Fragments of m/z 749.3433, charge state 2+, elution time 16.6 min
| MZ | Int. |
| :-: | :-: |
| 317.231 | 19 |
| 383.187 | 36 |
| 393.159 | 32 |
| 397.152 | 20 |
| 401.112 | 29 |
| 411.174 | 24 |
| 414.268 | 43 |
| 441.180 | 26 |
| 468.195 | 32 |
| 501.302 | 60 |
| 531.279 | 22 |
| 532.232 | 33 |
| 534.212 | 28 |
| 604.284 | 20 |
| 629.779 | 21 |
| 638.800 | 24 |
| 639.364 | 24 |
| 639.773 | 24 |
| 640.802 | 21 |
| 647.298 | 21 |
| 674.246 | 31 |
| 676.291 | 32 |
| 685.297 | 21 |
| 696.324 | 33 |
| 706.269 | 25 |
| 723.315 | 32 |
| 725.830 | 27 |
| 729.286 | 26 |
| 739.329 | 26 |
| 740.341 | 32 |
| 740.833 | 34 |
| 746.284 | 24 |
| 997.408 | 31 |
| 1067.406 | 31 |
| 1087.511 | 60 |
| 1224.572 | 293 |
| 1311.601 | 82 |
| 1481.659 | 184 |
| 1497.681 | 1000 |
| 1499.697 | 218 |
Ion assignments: {"414.268": "y4+", "501.302": "y5+ +S", "1087.511": "y10+", "1224.572": "y11+ +H", "1311.601": "y12+ +S", "411.174": "b3+ +WSH", "468.195": "b4+ +G", "746.284": "b6+ +YD", "676.291": "b12++", "604.284": "y11-NH3++", "647.298": "y12-H2O++", "393.159": "b3-H2O+", "1067.406": "b9-NH3+", "383.187": "a3+", "740.341": "p-H2O++", "740.833": "p-NH3++", "1497.681": "p+"}
Match: WSHGYDNHSPIGK [0.99]
Error: -5.1 ppm; Cleavages seen: 8 of 12; Neutral mass: 1496.672 Da; Order taken from the database: Y5-D6, N7-H8, P10-G12

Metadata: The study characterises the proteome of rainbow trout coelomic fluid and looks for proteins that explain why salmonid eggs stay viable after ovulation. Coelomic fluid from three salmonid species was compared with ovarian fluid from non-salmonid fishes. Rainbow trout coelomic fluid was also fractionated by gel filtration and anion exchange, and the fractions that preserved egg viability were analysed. Enzyme used for proteolysis: trypsin. For these measurements the instrument was timsTOF Pro.